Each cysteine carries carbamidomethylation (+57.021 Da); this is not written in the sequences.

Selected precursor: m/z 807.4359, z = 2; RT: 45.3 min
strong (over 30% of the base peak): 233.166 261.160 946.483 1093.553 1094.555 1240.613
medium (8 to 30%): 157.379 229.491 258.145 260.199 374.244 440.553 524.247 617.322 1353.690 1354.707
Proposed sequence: LFLFFSEIQNDIK
Certainty: secure
PTMs: none | Calculated mass: 1612.8501 Da | Bond coverage: 6 of 12 | Precursor neutral mass: 1612.857 Da
Annotated peaks: y2 at 260.199 | y5 at 617.322 | y8 at 946.483 | y9 at 1093.553 | y10 at 1240.613 | y11 at 1353.690 | b2 at 261.160 | b3 at 374.244 | a2 at 233.166 | y9 13C at 1094.555

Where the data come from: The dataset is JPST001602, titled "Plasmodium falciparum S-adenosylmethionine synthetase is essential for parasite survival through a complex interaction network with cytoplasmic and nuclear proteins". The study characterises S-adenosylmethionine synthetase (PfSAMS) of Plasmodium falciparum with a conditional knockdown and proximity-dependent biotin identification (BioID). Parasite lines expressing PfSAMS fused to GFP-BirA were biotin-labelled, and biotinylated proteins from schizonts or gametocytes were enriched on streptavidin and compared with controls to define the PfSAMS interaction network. The sample: organism: Plasmodium falciparum; strain: NF54; extract: streptavidin pull-down of biotinylated proteins; method: nanoLC-MS/MS Orbitrap Exploris 480 DDA positive mode. The protein sample was treated with trypsin for digestion. Ions fragmented via HCD.